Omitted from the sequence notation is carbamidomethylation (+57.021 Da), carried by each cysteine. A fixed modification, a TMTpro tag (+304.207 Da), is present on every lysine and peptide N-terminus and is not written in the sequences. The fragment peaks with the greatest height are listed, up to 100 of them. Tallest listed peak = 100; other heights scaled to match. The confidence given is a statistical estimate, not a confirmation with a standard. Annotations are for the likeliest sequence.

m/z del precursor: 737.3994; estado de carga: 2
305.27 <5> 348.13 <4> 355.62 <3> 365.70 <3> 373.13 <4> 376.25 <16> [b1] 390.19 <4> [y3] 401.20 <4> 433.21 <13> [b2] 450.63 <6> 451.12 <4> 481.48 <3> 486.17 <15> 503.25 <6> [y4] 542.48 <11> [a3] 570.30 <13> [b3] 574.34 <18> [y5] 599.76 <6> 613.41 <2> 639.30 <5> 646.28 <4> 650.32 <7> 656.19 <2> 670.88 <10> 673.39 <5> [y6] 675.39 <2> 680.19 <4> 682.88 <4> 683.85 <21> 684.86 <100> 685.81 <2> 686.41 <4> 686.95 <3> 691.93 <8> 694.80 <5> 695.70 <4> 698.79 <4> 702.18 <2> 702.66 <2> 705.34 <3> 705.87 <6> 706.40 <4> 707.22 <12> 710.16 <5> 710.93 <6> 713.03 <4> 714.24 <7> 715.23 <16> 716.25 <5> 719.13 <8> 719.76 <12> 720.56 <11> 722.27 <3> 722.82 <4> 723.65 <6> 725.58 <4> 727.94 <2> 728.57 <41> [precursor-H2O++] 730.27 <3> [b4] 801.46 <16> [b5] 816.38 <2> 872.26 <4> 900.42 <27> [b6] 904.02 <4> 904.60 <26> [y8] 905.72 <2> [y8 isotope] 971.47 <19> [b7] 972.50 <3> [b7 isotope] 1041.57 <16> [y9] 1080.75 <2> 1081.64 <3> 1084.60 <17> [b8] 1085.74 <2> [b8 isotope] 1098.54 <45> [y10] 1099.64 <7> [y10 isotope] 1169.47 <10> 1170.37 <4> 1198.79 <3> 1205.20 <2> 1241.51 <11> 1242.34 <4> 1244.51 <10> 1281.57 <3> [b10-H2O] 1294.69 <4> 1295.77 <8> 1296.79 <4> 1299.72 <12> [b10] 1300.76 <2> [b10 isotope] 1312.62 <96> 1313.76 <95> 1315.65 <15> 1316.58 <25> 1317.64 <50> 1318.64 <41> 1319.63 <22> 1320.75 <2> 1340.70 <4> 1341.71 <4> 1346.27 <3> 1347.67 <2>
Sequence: AGHCAVAINTR (very high, 99%)
Calculated mass: 1472.7843 Da; Error: -0.0 ppm; Matched intensity: 29%; Backbone bonds with an ion: 9 of 10; Source protein: Host cell factor 1 (Hcfc1, Q61191); Protein's organism: Mus musculus; Neutral mass: 1472.784 Da; Order taken from the database: N9-T10

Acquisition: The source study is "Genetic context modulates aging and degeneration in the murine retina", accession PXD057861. Biological source: Mus musculus. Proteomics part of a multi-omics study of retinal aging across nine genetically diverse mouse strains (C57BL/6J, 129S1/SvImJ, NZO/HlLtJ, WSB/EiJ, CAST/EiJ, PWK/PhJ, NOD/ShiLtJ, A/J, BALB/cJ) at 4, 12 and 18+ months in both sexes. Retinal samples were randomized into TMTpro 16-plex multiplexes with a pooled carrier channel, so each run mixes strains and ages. Sample conditions: material: retina; mixed conditions: nine mouse strains at 4, 12 and 18 months, both sexes, plus pooled carrier channel. Cleaved with trypsin. Recorded with CID fragmentation (instrument: Orbitrap Eclipse). The fragment scans are low resolution (about ±0.5 m/z).